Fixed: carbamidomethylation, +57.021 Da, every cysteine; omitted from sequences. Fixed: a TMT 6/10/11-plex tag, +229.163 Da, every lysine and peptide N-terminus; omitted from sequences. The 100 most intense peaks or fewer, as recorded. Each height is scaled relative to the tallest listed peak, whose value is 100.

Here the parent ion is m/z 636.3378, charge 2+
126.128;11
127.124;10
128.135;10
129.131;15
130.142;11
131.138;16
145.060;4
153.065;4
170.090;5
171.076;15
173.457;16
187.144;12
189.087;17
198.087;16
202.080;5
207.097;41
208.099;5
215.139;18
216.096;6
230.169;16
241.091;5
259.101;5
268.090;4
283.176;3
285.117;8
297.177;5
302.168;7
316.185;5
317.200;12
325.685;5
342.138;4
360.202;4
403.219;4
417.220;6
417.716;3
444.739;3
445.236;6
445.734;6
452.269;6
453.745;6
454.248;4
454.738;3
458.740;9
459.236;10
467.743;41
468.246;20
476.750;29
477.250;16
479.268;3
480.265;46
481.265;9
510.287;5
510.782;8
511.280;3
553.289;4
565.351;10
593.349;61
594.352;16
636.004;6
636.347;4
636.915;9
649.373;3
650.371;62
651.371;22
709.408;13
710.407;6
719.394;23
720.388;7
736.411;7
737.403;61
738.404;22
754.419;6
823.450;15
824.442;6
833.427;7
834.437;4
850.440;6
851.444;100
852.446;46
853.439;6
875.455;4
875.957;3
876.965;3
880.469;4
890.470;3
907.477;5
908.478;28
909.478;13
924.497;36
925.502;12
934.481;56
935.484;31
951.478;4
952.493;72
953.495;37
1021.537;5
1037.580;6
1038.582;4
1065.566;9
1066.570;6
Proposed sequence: SYLGSNTLTS
Confidence in the match: 99%
Matched intensity: 71%
Cleavages seen: 8 of 9
Neutral mass: 1270.661 Da
Fragment annotation:
- 207.097: y2
- 317.200: b1
- 480.265: b2
- 593.349: b3
- 650.371: b4
- 737.403: b5
- 851.444: b6
- 952.493: b7
- 189.087: y2-H2O
- 302.168: y3-H2O
- 403.219: y4-H2O
- 719.394: b5-H2O
- 833.427: b6-H2O
- 934.481: b7-H2O
- 452.269: a2
- 565.351: a3
- 709.408: a5
- 823.450: a6
- 924.497: a7
- 145.060: GS internal
- 187.144: TL-CO internal
- 198.087: NT-H2O internal
- 202.080: SN internal
- 215.139: TL internal
- 216.096: NT internal
- 241.091: GSN-H2O internal
- 259.101: GSN internal
- 316.185: TLT internal
- 230.169: cleaved tag
- 126.128: tag reporter
- 127.124: tag reporter
- 128.135: tag reporter
- 129.131: tag reporter
- 130.142: tag reporter
- 131.138: tag reporter
- 208.099: y2 M+1
- 481.265: b2 M+1
- 594.352: b3 M+1
- 651.371: b4 M+1
- 710.407: a5 M+1
- 738.404: b5 M+1
- 834.437: b6-H2O M+1
- 852.446: b6 M+1
- 925.502: a7 M+1
- 935.484: b7-H2O M+1
- 953.495: b7 M+1

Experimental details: Sample species: Arabidopsis thaliana. Liquid nitrogen grinding, urea lysis, TCA precipitation, trypsin digestion, TMT 6-plex labelling, high pH RP-HPLC into 18 fractions, nanoLC-MS/MS on Q Exactive with EASY-nLC 1000. Conditions of this sample: material: seedling. Proteins were digested with trypsin. Instrument used: Q Exactive. Fragmentation used: HCD.